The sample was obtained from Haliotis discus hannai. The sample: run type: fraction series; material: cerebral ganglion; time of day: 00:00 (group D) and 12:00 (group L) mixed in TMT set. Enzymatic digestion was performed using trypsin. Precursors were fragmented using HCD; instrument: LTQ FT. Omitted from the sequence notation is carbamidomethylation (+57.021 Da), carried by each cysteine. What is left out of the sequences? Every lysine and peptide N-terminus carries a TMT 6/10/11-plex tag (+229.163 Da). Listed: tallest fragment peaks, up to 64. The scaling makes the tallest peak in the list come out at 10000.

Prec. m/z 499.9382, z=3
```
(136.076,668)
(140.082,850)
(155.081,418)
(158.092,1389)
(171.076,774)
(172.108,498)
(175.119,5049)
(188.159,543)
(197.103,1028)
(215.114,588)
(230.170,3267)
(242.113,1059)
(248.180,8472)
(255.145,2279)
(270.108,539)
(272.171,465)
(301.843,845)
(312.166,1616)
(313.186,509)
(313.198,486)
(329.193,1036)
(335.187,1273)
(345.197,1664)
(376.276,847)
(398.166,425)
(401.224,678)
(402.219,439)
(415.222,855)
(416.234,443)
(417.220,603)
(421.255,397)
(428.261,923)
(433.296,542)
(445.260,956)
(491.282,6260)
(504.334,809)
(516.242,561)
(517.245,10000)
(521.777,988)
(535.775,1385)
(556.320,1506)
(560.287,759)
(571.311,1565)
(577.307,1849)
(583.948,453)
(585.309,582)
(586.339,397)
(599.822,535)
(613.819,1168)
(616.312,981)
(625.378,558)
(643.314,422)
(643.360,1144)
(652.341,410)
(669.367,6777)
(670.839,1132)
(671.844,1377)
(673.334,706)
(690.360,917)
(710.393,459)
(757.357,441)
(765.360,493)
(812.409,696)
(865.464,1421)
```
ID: DGDVGRP[Oxidation]GAVGPR - 0.90
Elemental formula: C59[13C]4H105N20[15N]O21; Precursor error: +2.0 ppm; Bonds covered: 11 of 12; Order not fixed by the main ion series: G8-A9
Ions assigned:
155.081	internal GP
158.092	y1-NH3
171.076	internal P[Oxidation]G
175.119	y1
230.170	tag ion
242.113	internal P[Oxidation]GA
255.145	y2-NH3
272.171	y2
312.166	y3-NH3
313.198	internal VGR
329.193	y3
335.187	y7++
345.197	b1
402.219	b2
415.222	b6++
428.261	y4
491.282	y10++
517.245	b3
535.775	b9++
556.320	y6
577.307	y12++
585.309	b10++
613.819	b11++
616.312	b4
652.341	y7-NH3
669.367	y7
673.334	b5
812.409	b6-NH3
865.464	y9-NH3